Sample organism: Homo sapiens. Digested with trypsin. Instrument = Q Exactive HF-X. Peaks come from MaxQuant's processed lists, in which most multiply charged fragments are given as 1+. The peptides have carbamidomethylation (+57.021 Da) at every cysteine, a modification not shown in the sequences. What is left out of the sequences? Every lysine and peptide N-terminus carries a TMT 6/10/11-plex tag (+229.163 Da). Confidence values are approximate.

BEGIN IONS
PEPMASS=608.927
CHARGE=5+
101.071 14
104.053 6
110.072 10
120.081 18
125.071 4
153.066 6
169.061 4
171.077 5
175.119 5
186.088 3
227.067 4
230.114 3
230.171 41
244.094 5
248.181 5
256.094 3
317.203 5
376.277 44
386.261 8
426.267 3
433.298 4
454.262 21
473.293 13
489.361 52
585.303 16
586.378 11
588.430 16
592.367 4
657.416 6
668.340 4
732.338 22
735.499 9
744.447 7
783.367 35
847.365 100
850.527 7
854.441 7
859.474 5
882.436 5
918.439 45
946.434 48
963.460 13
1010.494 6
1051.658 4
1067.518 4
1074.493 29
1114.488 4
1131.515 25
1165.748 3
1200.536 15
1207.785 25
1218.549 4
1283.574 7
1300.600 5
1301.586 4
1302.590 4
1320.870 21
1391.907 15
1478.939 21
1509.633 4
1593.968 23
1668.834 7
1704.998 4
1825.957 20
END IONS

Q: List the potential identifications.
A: SHMM[+15.9949]DVQGSTQDSAIKDFVLK
Match confidence: 0.95

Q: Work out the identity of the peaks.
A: y1 = 376.28; y2 = 489.36; y3 = 588.43; y4 = 735.50; y5 = 850.53; y6 = 1207.79; y7 = 1320.87; y8 = 1391.91; y9 = 1478.94; y10 = 1593.97; b1 = 317.20; b2 = 454.26; b3 = 585.30; b4 = 732.34; b5 = 847.37; b6 = 946.43; b7 = 1074.49; b8 = 1131.52; b9 = 1218.55; y11-NH3 = 1705.00; b4-CH4SO = 668.34; b5-CH4SO = 783.37; b6-CH4SO = 882.44; b7-CH4SO = 1010.49; b8-CH4SO = 1067.52; b8-NH3 = 1114.49; b9-H2O = 1200.54; b10-H2O = 1301.59; a2 = 426.27; a6 = 918.44; int. QG = 186.09; int. TQ = 230.11; int. QD = 244.09; int. KD = 473.29; int. IKD = 586.38; int. AIKD = 657.42; immonium Q = 101.07; immonium M = 104.05; immonium H = 110.07; immonium F = 120.08; intact tag = 230.17; b10-H2O M+1 = 1302.59

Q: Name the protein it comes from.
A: Protein disulfide-isomerase A4 (PDIA4, P13667), residues 371 to 391.